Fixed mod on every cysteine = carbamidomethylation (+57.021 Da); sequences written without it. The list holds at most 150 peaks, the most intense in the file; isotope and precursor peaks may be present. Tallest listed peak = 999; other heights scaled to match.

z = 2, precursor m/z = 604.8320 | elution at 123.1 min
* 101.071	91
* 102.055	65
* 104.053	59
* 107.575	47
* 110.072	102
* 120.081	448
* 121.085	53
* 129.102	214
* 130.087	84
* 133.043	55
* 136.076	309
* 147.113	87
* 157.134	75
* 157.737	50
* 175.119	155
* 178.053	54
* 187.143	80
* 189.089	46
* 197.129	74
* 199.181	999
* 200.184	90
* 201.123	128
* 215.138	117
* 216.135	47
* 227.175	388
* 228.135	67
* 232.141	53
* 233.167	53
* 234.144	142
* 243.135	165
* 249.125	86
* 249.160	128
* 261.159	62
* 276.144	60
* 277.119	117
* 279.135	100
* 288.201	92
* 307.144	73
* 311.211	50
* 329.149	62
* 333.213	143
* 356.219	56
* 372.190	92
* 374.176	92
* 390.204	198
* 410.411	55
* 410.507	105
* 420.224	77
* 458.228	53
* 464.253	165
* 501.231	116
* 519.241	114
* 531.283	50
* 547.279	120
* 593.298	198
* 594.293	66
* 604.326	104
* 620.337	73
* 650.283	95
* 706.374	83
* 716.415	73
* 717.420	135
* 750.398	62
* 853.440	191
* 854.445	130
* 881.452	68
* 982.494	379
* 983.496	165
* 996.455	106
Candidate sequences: {"IIEFIEMVSK": "99%"}
Modifications: none
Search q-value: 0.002
Neutral mass: 1207.649 Da
Matched peaks:
147.11 y1 +K
234.14 y2 +S
333.21 y3 +V
464.25 y4 +M
593.30 y5 +E
706.37 y6 +I
853.44 y7 +F
982.49 y8 +E
227.18 b2 +II
356.22 b3 +E
129.10 y1-H2O
130.09 y1-NH3
216.14 y2-H2O
199.18 a2
215.14 int IE-CO
233.17 int FI-CO
243.14 int IE
249.13 int EF-CO
261.16 int FI
277.12 int EF
372.19 int IEF-H2O
374.18 int IEM
390.20 int IEF
519.24 int EFIE
102.06 immonium E
104.05 immonium M
120.08 immonium F
121.09 immonium F M+1
200.18 a2 M+1
854.45 y7 M+1
983.50 y8 M+1

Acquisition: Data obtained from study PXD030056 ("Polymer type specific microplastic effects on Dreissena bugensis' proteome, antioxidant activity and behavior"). Sample origin: Dreissena rostriformis bugensis. Sample conditions: material: digestive gland. Enzymatic digestion was performed using trypsin. Instrument of acquisition: Q Exactive HF-X.